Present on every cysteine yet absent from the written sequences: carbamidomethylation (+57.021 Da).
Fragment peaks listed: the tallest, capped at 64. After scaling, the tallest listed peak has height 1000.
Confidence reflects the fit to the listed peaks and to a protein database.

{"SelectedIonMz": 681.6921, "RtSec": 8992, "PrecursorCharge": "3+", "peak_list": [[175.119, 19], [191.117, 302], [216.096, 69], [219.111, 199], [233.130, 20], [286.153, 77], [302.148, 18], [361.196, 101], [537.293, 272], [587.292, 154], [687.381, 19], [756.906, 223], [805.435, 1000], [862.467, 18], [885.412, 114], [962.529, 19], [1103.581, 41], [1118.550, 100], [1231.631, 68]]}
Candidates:
1) AFTNPPAILTSTNKPEWR: secure
Mods: none
Elemental formula: C93H143N25O27
Share of listed intensity explained: 80%
Protein: Carboxylesterase (estC, Q88NS7)
Location: 238-255
Protein's organism: Pseudomonas putida
Labelled peaks: [(175.119, "y(1)"), (191.117, "a(2)"), (216.096, "int(TN)"), (219.111, "b(2)"), (302.148, "b(3)-H2O"), (361.196, "y(2)"), (587.292, "y(4)"), (756.906, "y(13)^2"), (805.435, "y(14)^2"), (862.467, "y(15)^2"), (1118.550, "y(9)"), (1231.631, "y(10)")]

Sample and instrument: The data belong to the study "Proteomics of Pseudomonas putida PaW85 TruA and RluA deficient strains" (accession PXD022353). The material is from Pseudomonas putida KT2440. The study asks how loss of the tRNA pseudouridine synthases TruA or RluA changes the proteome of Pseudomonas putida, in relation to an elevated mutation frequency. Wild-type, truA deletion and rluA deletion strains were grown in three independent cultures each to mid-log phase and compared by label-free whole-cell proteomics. The sample: strain: PaW85 (KT2440 isogenic); material: whole cells; genotype: rluA deletion; medium: M9 glucose + casamino acids; time: mid-log phase. The peptides result from digestion with trypsin. Instrument for these spectra: LTQ Orbitrap XL.